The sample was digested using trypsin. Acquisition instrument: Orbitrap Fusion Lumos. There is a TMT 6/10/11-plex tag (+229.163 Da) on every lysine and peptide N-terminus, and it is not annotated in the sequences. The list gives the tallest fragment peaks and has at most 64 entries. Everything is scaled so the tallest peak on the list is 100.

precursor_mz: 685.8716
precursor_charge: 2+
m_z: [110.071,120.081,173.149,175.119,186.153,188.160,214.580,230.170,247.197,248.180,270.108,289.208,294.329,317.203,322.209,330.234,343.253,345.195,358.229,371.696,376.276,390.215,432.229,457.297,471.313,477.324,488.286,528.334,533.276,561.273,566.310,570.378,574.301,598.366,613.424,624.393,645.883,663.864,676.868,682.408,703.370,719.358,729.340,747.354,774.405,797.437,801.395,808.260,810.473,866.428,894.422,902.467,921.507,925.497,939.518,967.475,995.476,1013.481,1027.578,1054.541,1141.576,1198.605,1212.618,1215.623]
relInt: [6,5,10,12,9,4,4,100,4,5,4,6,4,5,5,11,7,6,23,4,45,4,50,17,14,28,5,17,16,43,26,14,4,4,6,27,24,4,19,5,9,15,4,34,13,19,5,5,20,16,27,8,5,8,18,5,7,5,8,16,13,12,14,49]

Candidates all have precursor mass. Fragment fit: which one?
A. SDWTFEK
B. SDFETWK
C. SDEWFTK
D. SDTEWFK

Answer C: SDEWFTK. Matched b and y ions by option: 8 for A, 6 for B, 12 for C and 7 for D.

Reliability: 99%
Fragment matches:
| m/z | ion |
|---|---|
| 120.081 | F immonium |
| 230.170 | whole tag |
| 289.208 | a1 |
| 317.203 | b1 |
| 376.276 | y1 |
| 432.229 | b2 |
| 477.324 | y2 |
| 533.276 | a3 |
| 561.273 | b3 |
| 624.393 | y3 |
| 676.868 | precursor-H2O++ |
| 719.358 | a4 |
| 729.340 | b4-H2O |
| 747.354 | b4 |
| 810.473 | y4 |
| 866.428 | a5 |
| 894.422 | b5 |
| 921.507 | y5-H2O |
| 939.518 | y5 |
| 967.475 | a6 |
| 995.476 | b6 |
| 1054.541 | y6 |